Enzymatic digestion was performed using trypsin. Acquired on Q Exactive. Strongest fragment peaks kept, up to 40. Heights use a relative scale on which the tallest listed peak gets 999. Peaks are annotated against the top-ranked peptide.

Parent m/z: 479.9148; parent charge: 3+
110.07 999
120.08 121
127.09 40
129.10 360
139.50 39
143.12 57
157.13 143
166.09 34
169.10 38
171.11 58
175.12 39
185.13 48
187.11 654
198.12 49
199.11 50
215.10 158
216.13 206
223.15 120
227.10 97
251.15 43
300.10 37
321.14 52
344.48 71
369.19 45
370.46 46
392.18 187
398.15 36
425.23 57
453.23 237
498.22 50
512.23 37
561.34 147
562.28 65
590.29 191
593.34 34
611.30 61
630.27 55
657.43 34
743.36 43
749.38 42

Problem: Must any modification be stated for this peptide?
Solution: The answer is no.

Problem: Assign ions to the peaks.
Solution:
166.09: y1 +F
392.18: y3 +PE
749.38: y7
251.15: b2 +HI
453.23: b4 +AM
590.29: b5 +H
223.15: a2
425.23: a4
143.12: internal VA-CO
157.13: internal IA-CO
171.11: internal VA
185.13: internal IA
198.12: internal SK-H2O
199.11: internal PE-CO
216.13: internal SK
227.10: internal PE
110.07: imm H
120.08: imm F

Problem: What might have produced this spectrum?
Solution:
* HIAMHVAASKPEF (confidence 0.99)

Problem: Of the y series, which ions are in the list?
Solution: y1, y3 and y7.

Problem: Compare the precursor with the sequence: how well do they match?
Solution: Expected m/z 479.9151; deviation -0.6 ppm.

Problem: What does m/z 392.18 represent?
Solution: The peak at m/z 392.18 is the ion y3, which here means the last 3 residues (PEF), charge 1+.